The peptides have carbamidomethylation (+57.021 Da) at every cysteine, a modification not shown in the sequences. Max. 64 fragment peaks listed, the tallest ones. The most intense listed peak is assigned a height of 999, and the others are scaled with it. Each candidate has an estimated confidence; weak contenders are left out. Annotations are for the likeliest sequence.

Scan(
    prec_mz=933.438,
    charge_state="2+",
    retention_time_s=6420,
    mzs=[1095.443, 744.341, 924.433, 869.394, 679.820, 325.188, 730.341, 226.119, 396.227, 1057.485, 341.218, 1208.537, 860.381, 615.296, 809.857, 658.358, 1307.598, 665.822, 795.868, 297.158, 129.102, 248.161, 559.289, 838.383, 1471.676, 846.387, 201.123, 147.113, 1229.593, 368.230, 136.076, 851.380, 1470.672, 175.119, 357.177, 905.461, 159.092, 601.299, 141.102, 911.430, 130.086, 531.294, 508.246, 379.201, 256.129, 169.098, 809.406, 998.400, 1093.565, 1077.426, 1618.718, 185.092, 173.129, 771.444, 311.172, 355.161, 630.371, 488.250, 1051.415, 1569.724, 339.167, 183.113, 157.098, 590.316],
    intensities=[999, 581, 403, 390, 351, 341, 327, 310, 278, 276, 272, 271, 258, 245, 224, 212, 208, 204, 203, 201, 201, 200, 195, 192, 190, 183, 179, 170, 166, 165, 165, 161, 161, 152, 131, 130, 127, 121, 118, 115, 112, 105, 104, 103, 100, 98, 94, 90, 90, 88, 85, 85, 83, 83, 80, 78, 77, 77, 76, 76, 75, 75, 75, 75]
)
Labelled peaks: y1-H2O 129.10; y1-NH3 130.09; immonium Y 136.08; a2 141.10; y1 147.11; b2 169.10; y2 248.16; b3 297.16; internal PQV 325.19; a4 368.23; y3 379.20; b4 396.23; internal PQVY 488.25; y4 508.25; a5 531.29; b5 559.29; b6 658.36; b7 771.44; precursor-H2O++ 924.43; y9-H2O 1077.43; y9 1095.44; y10 1208.54; b11 1229.59; y11 1307.60; y12 1470.67; y12 13C 1471.68; y13 1569.72; b14 1618.72
Best hit: APQVYVLPPPEEEMTK with a calcium ion in place of two protons (+37.947 Da); the site is not settled
Probability correct: 90%
Observed mass: 1864.861 Da

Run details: For digestion, trypsin was used. Precursors were fragmented using HCD; instrument: Q Exactive HF.